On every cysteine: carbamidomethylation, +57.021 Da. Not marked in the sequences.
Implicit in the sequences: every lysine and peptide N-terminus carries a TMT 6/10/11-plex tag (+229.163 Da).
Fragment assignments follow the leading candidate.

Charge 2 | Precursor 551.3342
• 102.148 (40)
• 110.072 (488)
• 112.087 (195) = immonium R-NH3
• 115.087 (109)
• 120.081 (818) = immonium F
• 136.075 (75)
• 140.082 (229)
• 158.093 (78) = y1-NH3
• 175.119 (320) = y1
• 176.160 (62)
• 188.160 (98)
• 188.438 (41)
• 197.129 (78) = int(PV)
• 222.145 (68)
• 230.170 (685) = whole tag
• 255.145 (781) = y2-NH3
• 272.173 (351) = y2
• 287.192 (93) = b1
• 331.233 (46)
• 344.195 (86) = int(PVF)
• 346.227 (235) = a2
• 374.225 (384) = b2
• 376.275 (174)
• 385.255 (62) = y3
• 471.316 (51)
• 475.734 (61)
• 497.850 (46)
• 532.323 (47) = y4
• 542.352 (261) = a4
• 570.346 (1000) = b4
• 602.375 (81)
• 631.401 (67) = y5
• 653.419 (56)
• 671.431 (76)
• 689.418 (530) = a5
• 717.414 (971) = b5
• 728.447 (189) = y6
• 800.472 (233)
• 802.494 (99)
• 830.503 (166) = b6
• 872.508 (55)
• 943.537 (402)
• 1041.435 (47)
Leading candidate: GSPVFLPR
Match probability: 0.99
Elemental formula: C49[13C]4H85N12[15N]O12 | Mass error: -0.6 ppm | Bond coverage: 7 of 7 | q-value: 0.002 | Precursor neutral mass: 1100.654 Da

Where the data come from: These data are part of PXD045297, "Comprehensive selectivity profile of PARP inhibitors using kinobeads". Sample species: Homo sapiens. Conditions of this sample: material: lysate mix of HEK293, K-562, HepG2 cells and placenta; method: kinobeads pull-down, TMT labelled. The sample was digested using trypsin.